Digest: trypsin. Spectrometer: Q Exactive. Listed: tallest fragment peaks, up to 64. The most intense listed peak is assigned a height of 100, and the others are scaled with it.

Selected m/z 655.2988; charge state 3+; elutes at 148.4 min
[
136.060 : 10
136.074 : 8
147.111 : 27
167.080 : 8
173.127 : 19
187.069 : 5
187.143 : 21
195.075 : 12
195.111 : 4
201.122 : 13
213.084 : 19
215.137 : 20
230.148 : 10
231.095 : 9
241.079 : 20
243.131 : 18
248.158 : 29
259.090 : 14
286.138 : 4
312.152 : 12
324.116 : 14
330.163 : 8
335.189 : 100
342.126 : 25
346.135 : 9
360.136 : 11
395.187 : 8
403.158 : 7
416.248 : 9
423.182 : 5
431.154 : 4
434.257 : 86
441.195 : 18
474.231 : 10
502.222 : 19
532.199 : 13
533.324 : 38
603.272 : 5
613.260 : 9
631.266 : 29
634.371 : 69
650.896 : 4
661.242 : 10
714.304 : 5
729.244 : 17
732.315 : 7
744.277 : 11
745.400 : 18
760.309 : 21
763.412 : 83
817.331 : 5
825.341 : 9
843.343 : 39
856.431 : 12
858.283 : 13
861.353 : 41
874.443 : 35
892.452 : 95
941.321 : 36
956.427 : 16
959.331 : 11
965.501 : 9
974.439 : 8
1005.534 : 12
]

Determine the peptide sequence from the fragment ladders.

Taking the precursor at m/z 655.2988 with its charge of 3+, we get a neutral mass of 1962.875 Da.

y ladder, read from the C-terminal end, beginning with water plus a proton (19.018):
y1 147.111: +128.093 = K
y2 248.158: +101.047 = T
y3 335.189: +87.031 = S
y4 434.257: +99.068 = V
y5 533.324: +99.067 = V
y6 634.371: +101.047 = T
y7 763.412: +129.041 = E
y8 892.452: +129.040 = E
y9 1005.534: +113.082 = L/I
Difference between MH+ and the last y ion: 958.35 = a gap that this step does not resolve

b series read N-terminus first; origin at a proton (1.007):
b(n) 286.138: +285.131 = a gap consistent with E + R, or V + W
b(n) 729.244: +443.106 = a gap that this step does not resolve
b(n) 858.283: +129.039 = E
b(n) 959.331: +101.048 = T

That gives <gap 285.131><gap 443.106>ETLEETVVSTK; these steps do not settle the rest. Any L could be I.

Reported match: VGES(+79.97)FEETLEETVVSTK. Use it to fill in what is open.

Gap 285.131 -> VGE (285.132)
Gap 443.106 -> S(+79.97)FE (443.109)
Calculated mass 1962.871 Da; observed 1962.875 Da.

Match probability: 99%
Peak assignments: y1+ = 147.11 | int. TV-CO = 173.13 | int. GE = 187.07 | int. TL-CO = 187.14 | int. TV = 201.12 | int. ET-H2O = 213.08 | int. TL = 215.14 | y2-H2O+ = 230.15 | int. ET = 231.10 | int. EE-H2O = 241.08 | int. LE = 243.13 | y2+ = 248.16 | int. EE = 259.09 | b3+ = 286.14 | int. ETV-H2O = 312.15 | int. ETV = 330.16 | y3+ = 335.19 | int. EET-H2O = 342.13 | int. EET = 360.14 | y4-H2O+ = 416.25 | y4+ = 434.26 | b5-H3PO4+ = 502.22 | y5+ = 533.32 | b6-H3PO4+ = 631.27 | y6+ = 634.37 | b6+ = 729.24 | y7-H2O+ = 745.40 | b7-H3PO4+ = 760.31 | y7+ = 763.41 | b7+ = 858.28 | b8-H3PO4+ = 861.35 | y8-H2O+ = 874.44 | y8+ = 892.45 | b8-H2O+ = 941.32 | b8+ = 959.33 | b9-H3PO4+ = 974.44 | y9+ = 1005.53